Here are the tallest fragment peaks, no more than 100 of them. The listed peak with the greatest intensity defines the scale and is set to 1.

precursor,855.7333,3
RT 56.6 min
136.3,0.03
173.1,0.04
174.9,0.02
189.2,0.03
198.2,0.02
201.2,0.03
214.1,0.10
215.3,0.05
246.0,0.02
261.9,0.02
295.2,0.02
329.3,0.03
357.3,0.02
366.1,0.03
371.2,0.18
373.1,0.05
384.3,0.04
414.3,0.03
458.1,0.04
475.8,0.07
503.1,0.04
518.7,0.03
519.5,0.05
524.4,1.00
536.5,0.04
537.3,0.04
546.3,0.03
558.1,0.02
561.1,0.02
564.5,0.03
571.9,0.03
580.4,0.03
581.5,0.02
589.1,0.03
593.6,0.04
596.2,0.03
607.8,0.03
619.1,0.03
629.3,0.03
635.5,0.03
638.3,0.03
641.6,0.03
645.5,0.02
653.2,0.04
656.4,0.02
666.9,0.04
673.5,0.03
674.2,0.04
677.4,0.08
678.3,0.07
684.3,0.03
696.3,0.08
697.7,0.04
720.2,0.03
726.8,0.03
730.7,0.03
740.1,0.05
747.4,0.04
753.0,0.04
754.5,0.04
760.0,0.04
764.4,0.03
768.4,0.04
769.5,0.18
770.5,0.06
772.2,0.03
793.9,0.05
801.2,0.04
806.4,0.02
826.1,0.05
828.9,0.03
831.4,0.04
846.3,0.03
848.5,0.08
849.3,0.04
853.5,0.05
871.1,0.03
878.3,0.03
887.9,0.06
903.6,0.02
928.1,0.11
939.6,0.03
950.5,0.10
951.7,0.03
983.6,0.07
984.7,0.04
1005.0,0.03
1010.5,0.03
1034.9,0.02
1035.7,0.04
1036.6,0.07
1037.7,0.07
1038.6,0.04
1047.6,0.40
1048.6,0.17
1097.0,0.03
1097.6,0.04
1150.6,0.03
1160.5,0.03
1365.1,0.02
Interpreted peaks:
- 371.2: y(3) +PVR
- 754.5: y(7)
- 853.5: y(8) +V
- 950.5: y(9) +P
- 1047.6: y(10) +P
- 524.4: y(10)(2+)
- 189.2: b(2) +GM
- 720.2: b(7)
- 1160.5: b(11)
- 951.7: y(9) iso1
- 1048.6: y(10) iso1
Shortlist:
- GMADDETQPNTATSVPPVGPNDPVR (0.99)
PTMs: none; Formula: C106H169N31O41S; Mass error: -1.3 ppm; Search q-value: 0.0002; Order taken from the database: G1-M2, A3-T7, Q8-T11, A12-V15, G19-D22, P23-R25

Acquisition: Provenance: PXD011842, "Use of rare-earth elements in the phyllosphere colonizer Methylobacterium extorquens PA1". Organism(s): Methylorubrum extorquens PA1. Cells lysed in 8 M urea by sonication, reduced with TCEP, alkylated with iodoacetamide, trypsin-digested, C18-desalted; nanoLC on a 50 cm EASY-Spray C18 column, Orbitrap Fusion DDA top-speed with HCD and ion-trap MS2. Recorded for this sample: strain: PA1; material: bacterial cells. Protein cleavage by trypsin. Fragmentation by HCD; spectra measured on Orbitrap Fusion. Fragments were measured at unit resolution, so match them within 0.5 m/z.